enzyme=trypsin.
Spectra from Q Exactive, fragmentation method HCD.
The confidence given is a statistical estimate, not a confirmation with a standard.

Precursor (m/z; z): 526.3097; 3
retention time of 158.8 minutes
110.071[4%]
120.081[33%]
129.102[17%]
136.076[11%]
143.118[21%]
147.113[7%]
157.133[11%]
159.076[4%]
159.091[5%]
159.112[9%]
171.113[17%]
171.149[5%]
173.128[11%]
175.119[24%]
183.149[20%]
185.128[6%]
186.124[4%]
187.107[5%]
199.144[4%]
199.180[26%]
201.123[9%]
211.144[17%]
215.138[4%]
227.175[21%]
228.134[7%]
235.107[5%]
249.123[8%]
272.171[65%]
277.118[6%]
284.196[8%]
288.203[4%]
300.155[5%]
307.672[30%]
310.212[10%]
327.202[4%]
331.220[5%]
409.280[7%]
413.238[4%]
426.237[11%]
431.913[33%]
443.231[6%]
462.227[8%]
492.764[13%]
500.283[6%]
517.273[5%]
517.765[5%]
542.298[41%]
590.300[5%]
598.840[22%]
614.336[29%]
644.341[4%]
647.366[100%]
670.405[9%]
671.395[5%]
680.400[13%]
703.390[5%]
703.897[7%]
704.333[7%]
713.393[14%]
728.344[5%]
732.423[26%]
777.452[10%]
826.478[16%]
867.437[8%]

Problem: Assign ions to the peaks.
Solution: 143.12 [a2]; 171.11 [b2]; 171.15 [internal-VV-CO]; 175.12 [y1]; 183.15 [internal-LP-CO]; 199.14 [internal-VV]; 211.14 [internal-LP]; 284.20 [b3]; 307.67 [y5++]; 310.21 [internal-PLV]; 331.22 [y2]; 409.28 [internal-PLVV]; 431.91 [y12+++]; 443.23 [y8++]; 492.76 [y9++]; 542.30 [y10++]; 598.84 [y11++]; 614.34 [y5]; 647.37 [y12++]; 732.42 [y14++]; 867.44 [y8-H2O]

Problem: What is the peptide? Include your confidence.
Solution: LGLPLVVVGDGPERR
Confidence: confident